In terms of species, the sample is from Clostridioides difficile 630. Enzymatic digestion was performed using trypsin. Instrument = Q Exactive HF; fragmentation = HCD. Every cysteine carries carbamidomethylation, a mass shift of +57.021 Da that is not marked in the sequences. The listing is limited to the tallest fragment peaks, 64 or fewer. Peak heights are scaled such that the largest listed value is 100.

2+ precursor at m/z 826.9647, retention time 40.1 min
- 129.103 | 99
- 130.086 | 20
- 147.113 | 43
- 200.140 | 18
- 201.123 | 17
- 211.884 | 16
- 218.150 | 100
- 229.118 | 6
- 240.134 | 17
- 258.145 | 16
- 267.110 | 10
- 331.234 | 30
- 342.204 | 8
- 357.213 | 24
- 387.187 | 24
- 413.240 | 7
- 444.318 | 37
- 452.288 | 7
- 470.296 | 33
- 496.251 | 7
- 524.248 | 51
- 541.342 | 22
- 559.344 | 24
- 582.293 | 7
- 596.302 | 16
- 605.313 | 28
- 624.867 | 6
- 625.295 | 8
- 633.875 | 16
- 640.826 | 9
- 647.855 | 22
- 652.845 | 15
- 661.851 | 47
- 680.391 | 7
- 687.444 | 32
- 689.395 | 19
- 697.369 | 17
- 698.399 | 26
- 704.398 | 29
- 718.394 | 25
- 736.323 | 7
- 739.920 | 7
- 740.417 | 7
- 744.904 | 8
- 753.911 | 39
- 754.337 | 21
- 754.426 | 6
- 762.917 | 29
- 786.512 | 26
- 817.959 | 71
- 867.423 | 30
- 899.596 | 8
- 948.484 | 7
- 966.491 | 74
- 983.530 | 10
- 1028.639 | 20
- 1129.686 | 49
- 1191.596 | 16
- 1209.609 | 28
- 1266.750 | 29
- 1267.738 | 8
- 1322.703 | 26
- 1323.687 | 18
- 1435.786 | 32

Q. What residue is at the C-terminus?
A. It is lysine (K).

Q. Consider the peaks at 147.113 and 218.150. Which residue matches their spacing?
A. The difference is 71.037, which corresponds to alanine (A), residue mass 71.037.

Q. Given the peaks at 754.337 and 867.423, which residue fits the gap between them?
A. The gap is 113.086, which matches leucine or isoleucine (L/I), residue mass 113.084.

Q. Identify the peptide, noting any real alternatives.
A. KEEHTELVKDLIAK
Confidence: firm

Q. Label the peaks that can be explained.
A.
147.11 y1 +K
218.15 y2 +A
331.23 y3 +I
444.32 y4 +L
559.34 y5 +D
687.44 y6 +K
786.51 y7 +V
899.60 y8 +L
1028.64 y9 +E
1129.69 y10 +T
1266.75 y11 +H
633.88 y11^2
698.40 y12^2 +E
762.92 y13^2 +E
258.15 b2 +KE
387.19 b3 +E
524.25 b4 +H
625.30 b5 +T
754.34 b6 +E
867.42 b7 +L
966.49 b8 +V
1209.61 b10 +KD
605.31 b10^2
1322.70 b11 +L
661.85 b11^2
1435.79 b12 +I
718.39 b12^2
753.91 b13^2 +A
129.10 y1-H2O
130.09 y1-NH3
200.14 y2-H2O
201.12 y2-NH3
541.34 y5-H2O
624.87 y11-H2O^2
689.40 y12-H2O^2
240.13 b2-H2O
736.32 b6-H2O
948.48 b8-H2O
1191.60 b10-H2O
596.30 b10-H2O^2
652.85 b11-H2O^2
744.90 b13-H2O^2
496.25 a4
817.96 precursor-H2O^2
229.12 int. DL
267.11 int. EH
342.20 int. ELV
357.21 int. KDL
413.24 int. DLIA
470.30 int. ELVK

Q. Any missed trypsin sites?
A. Count: 2. Location: after K1 and K9.